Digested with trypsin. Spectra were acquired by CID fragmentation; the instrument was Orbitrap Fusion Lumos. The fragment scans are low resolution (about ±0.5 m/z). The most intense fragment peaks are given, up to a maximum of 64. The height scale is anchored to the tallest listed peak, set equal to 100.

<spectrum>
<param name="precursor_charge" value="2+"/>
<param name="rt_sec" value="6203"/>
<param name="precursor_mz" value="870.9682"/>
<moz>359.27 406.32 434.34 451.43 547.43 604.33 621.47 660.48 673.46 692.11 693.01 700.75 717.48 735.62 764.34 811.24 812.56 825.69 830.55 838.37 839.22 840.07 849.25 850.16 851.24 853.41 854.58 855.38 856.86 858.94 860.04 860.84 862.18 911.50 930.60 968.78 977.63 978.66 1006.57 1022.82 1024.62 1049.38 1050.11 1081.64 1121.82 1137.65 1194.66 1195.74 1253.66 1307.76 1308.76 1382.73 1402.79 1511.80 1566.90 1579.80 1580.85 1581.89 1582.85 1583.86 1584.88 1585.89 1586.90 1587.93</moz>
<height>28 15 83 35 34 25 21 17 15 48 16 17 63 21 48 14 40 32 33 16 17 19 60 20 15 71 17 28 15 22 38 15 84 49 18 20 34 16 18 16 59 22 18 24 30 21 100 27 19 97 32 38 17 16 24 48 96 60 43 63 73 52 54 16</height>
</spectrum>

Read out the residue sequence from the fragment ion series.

Precursor neutral mass is 1739.922 Da (m/z 870.9682, charge state 2+).

Series: y; read from: C-terminus; start: water plus a proton (19.018):
y? 359.27: +340.25 = residues left unassigned
y? 660.48: +301.21 = perhaps D + W (order unknown)
y? 717.48: +57.00 = G
y? 830.55: +113.07 = L/I
y? 977.63: +147.08 = F
y? 1137.65: +160.02 = C(+57.02)
y? 1194.66: +57.01 = G
y? 1307.76: +113.10 = L/I
Spacing between the final y ion and MH+: 433.17 = E with the terminal +304.21

b ions in order from the N-terminus, measured from a proton (1.007):
b1 434.34: +433.33 = E with the terminal +304.21
b2 547.43: +113.09 = L/I
b3 604.33: +56.90 = G
b4 764.34: +160.01 = C(+57.02)
b5 911.50: +147.16 = F
b6 1024.62: +113.12 = L/I
b7 1081.64: +57.02 = G
b9 1253.66: +172.02 = perhaps A + T, or D + G (order unknown)
b10 1382.73: +129.07 = E
b12 1566.90: +184.17 = perhaps A + L/I, or P + S (order unknown)
Last b -> MH+ - H2O (whole peptide): 156.02 = R

That gives (tmtpro)-ELGC(cam)FLG[172.02 Da]E[184.17 Da]R; these steps do not settle the rest. Read L as L or I.

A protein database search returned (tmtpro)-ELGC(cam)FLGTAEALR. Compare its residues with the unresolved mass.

TA accounts for the 172.02 gap (calc. 172.085).
AL accounts for the 184.17 gap (calc. 184.121).
Whole peptide: calculated 1739.920 Da, measured 1739.922.

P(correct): 0.99
Labelled peaks: y3 (359.27), a1 (406.32), b1 (434.34), b2 (547.43), b3 (604.33), y6 (660.48), y7 (717.48), b4 (764.34), y8 (830.55), p-H2O++ (862.18), b5 (911.50), y9 (977.63), y9 13C (978.66), b6-H2O (1006.57), b6 (1024.62), b7 (1081.64), y10 (1137.65), y11 (1194.66), y11 13C (1195.74), b9 (1253.66), y12 (1307.76), y12 13C (1308.76), b10 (1382.73), b12 (1566.90)